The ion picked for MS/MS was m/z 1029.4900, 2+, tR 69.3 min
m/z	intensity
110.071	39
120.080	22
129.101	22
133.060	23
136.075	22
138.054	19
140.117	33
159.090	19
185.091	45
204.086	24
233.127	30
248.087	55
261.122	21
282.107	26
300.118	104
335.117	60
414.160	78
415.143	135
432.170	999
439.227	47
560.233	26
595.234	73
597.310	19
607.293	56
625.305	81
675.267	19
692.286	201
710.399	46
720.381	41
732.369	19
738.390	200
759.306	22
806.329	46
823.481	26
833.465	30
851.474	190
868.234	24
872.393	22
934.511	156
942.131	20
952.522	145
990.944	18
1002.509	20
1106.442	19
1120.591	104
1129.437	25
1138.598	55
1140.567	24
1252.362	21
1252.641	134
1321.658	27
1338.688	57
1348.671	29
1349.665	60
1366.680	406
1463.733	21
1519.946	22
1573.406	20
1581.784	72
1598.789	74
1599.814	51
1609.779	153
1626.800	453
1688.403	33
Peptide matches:
1. ISHTWLLTWNNPYPSDN (99%)
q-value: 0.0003 | Measured neutral mass: 2056.965 Da | Order not fixed by the main ion series: I1-T4
Peak labels:
110.071	39	immonium H
120.080	22	n/a
129.101	22	n/a
133.060	23	y1
136.075	22	immonium Y
138.054	19	n/a
140.117	33	n/a
159.090	19	immonium W
185.091	45	internal PS
204.086	24	n/a
233.127	30	internal PY-CO
248.087	55	y2
261.122	21	internal PY
282.107	26	internal PSD-H2O
300.118	104	internal PSD
335.117	60	y3
414.160	78	y4-H2O
415.143	135	y4-NH3
432.170	999	y4
439.227	47	b4
560.233	26	internal PYPSD
595.234	73	y5
597.310	19	a5
607.293	56	b5-H2O
625.305	81	b5
675.267	19	n/a
692.286	201	y6
710.399	46	a6
720.381	41	b6-H2O
732.369	19	b12^2
738.390	200	b6
759.306	22	n/a
806.329	46	y7
823.481	26	a7
833.465	30	b7-H2O
851.474	190	b7
868.234	24	n/a
872.393	22	n/a
934.511	156	b8-H2O
942.131	20	n/a
952.522	145	b8
990.944	18	n/a
1002.509	20	n/a
1106.442	19	y9
1120.591	104	b9-H2O
1129.437	25	n/a
1138.598	55	b9
1140.567	24	n/a
1252.362	21	n/a
1252.641	134	b10
1321.658	27	n/a
1338.688	57	a11
1348.671	29	b11-H2O
1349.665	60	b11-NH3
1366.680	406	b11
1463.733	21	b12
1519.946	22	n/a
1573.406	20	n/a
1581.784	72	n/a
1598.789	74	n/a
1599.814	51	n/a
1609.779	153	b13-NH3
1626.800	453	b13
1688.403	33	n/a

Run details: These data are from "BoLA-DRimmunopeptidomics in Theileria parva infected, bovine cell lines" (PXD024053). The sample was taken from Bos taurus. Data were acquired on peptides that had not been treated with a protease.